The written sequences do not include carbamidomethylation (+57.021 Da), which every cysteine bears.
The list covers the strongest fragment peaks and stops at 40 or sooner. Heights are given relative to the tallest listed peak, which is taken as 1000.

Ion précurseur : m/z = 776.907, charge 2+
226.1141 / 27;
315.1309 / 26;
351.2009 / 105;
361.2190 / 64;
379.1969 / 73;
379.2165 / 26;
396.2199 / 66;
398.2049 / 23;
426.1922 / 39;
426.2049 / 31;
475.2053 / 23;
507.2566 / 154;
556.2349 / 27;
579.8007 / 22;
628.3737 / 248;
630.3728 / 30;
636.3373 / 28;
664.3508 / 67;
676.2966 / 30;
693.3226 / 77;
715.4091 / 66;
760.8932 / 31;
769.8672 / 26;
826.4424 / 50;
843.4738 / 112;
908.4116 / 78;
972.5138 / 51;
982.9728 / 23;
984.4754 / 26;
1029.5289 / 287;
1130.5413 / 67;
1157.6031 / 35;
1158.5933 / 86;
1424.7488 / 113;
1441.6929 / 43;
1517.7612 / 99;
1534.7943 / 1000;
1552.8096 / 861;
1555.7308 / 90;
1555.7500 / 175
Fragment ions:
y3	361.2190
y6	628.3737
y7	715.4091
y8	843.4738
y9	972.5138
y10	1029.5289
y11	1157.6031
y13++	664.3508
y14	1424.7488
b2	226.1141
b4	396.2199
y8-NH3	826.4424
b4-NH3	379.1969
b5-NH3	507.2566
b7-NH3	693.3226
b9-NH3	908.4116
prec	1552.8096
int QGE	315.1309
Hits:
* QPGLQGEQSPGLSVR	99%
PTMs: none
Chemical formula: C65H109N21O23
Monoisotopic mass: 1551.8005 Da
Bond coverage: 9 of 14
Termini: one end was not made by the enzyme
Residues whose order the peaks leave open: G3-L4, P10-L12, S13-R15

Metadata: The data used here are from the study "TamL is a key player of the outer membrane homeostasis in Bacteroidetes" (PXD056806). The analysed material came from Flavobacterium johnsoniae. Conditions of this sample: medium: CYE medium. The sample was digested using trypsin. MS used: timsTOF Pro.